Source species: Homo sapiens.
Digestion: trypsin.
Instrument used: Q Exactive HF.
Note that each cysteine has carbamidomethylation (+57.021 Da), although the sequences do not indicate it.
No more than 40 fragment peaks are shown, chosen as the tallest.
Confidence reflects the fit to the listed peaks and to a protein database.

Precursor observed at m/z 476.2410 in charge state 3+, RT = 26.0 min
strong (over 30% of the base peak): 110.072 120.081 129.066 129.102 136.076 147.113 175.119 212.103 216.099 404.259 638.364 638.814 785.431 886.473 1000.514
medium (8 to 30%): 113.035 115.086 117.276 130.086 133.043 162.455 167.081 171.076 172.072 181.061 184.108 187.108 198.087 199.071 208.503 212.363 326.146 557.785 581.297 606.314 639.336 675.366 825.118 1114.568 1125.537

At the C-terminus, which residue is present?
R = arginine.

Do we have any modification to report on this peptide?
No.

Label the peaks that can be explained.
[(175.119, "y1"), (404.259, "y3"), (638.364, "y5"), (785.431, "y6"), (886.473, "y7"), (1000.514, "y8"), (1114.568, "y9"), (557.785, "y9++"), (606.314, "y10++"), (216.099, "b2"), (198.087, "b2-H2O"), (199.071, "b2-NH3"), (184.108, "int NP-CO"), (212.103, "int NP"), (326.146, "int NPN"), (120.081, "imm. F"), (136.076, "imm. Y")]

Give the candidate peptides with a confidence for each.
TNPNNTFYATKR
Estimated probability: 99%

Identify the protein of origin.
Stress-70 protein, mitochondrial (HSPA9, P38646), residues 111 to 122.

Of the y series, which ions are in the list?
y1, y3, y5, y6, y7, y8, y9 and y10.

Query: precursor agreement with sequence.
m/z calculated: 476.2406. Resulting error: +0.8 ppm.